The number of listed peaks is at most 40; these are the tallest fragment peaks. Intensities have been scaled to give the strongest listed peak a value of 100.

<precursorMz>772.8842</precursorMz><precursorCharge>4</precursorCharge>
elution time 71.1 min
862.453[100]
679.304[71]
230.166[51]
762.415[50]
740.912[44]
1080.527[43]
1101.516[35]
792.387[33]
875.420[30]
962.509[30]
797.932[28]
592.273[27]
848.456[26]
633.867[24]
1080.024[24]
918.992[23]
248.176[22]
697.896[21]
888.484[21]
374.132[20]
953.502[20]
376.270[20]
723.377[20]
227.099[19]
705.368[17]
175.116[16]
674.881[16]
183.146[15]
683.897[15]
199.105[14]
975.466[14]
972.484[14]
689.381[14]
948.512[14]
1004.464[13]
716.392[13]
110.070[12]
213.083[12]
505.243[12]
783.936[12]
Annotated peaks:
- 862.453: b(12)^2+
- 679.304: y(6)
- 230.166: cleaved tag
- 762.415: b(10)^2+
- 1101.516: y(10)-CH4SO
- 792.387: y(7)
- 875.420: y(8)-CH4SO
- 962.509: b(14)^2+
- 797.932: b(11)^2+
- 592.273: y(5)
- 633.867: b(8)^2+
- 918.992: b(13)^2+
- 697.896: b(9)^2+
- 374.132: int. PEM(+15.99)
- 953.502: b(14)-H2O^2+
- 723.377: b(5)
- 227.099: int. PE
- 705.368: b(5)-H2O
- 175.116: y(1)
- 199.105: int. PE-CO
- 689.381: b(9)-NH3^2+
- 1004.464: y(9)-CH4SO
- 505.243: y(4)
Sequence: (+229.16)-AFSTSVSK(+229.16)QEAELSPEM(+15.99)ISSGSWR (very high, 99%)
Modifications: a TMT 6/10/11-plex tag on the N-terminus, a TMT 6/10/11-plex tag on K8 and oxidation on M17 | Backbone bonds with an ion: 13 of 23 | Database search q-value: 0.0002 | Species: Mus musculus | Observed mass: 3087.508 Da | Order not fixed by the main ion series: A1-S5, V6-K8, P15-M17, G21-W23

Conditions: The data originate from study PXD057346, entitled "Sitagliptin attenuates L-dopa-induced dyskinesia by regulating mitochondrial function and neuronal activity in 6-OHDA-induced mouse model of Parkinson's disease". Organism: Mus musculus. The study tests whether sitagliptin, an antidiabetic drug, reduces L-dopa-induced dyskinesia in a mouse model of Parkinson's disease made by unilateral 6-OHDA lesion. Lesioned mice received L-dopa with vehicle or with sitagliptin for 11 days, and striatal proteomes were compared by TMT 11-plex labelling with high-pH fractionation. Digested with trypsin. Spectra from Orbitrap Exploris 240, fragmentation method HCD.